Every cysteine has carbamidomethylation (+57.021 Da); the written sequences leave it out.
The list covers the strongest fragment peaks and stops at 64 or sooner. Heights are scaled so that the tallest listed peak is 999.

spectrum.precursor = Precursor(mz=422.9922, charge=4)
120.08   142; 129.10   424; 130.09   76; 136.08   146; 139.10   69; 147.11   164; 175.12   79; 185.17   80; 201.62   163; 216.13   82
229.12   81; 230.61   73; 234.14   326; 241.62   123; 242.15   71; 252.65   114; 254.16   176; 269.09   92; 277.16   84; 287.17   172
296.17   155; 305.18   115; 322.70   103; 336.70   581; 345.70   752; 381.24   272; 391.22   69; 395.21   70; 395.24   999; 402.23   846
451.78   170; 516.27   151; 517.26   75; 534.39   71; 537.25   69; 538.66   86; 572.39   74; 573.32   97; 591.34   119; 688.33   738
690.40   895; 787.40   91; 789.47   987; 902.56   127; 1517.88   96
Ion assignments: 129.10 = y1-H2O, 130.09 = y1-NH3, 147.11 = y1, 201.62 = y4^2, 216.13 = y2-H2O, 234.14 = y2, 252.65 = b4^2, 254.16 = b2, 287.17 = y3-H2O, 296.17 = b5^2, 305.18 = y3, 336.70 = b6-H2O^2, 345.70 = b6^2, 391.22 = b3, 395.24 = b7^2, 402.23 = y4, 451.78 = b8^2, 516.27 = y5, 573.32 = b5-H2O, 591.34 = b5, 688.33 = y7, 690.40 = b6, 787.40 = y8, 789.47 = b7, 902.56 = b8
Ranked matches:
1. RPHLSVVLVGDNPASK (near certain)
Modifications: none; Chemical formula: C74H125N23O22; Theoretical neutral mass: 1687.9370 Da; Mass error: +1.6 ppm; Explained intensity: 81%; Residues the ladder does not order: R1-P2, G10-D11

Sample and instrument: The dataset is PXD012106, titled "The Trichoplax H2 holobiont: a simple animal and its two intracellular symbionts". The sample originates from Trichoplax sp. H2. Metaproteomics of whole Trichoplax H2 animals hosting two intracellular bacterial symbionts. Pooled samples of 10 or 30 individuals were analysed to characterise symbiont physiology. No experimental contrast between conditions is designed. Conditions of this sample: material: whole animals. The proteins were cleaved with trypsin. These are HCD spectra acquired on Q Exactive.